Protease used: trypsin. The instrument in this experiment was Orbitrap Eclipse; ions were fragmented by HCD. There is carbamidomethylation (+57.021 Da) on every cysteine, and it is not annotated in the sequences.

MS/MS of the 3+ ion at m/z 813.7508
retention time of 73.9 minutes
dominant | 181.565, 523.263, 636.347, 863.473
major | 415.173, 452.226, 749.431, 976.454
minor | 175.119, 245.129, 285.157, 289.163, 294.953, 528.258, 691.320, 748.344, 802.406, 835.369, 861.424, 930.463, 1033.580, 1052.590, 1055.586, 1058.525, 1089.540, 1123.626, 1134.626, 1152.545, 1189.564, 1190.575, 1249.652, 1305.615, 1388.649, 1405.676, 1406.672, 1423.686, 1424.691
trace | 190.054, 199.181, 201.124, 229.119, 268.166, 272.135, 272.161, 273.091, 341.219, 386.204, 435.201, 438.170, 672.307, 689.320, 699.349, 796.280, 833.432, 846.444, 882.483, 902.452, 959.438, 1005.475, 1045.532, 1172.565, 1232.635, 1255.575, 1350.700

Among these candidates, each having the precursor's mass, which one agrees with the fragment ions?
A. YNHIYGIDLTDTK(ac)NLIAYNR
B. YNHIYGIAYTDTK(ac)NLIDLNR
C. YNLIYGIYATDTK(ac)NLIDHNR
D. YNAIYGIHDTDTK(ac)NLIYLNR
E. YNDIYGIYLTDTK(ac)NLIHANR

A, peptide YNHIYGIDLTDTK(ac)NLIAYNR.

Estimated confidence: near certain, 99%
Explained peaks: 175.119 -> y1 | 201.124 -> int(ID-CO) | 229.119 -> int(ID) | 272.135 -> y2-NH3 | 272.161 -> int(TK(ac)) | 285.157 -> int(K(ac)N) | 289.163 -> y2 | 341.219 -> int(NLI) | 386.204 -> int(TK(ac)N) | 415.173 -> b3 | 435.201 -> y3-NH3 | 452.226 -> y3 | 523.263 -> y4 | 528.258 -> b4 | 636.347 -> y5 | 691.320 -> b5 | 748.344 -> b6 | 749.431 -> y6 | 833.432 -> a7 | 846.444 -> y14^2+ | 861.424 -> b7 | 863.473 -> y7 | 902.452 -> b15^2+ | 959.438 -> b8-NH3 | 976.454 -> b8 | 1033.580 -> y8 | 1089.540 -> b9 | 1134.626 -> y9 | 1172.565 -> b10-H2O | 1190.575 -> b10 | 1232.635 -> y10-NH3 | 1249.652 -> y10 | 1305.615 -> b11 | 1350.700 -> y11 | 1388.649 -> b12-H2O | 1406.672 -> b12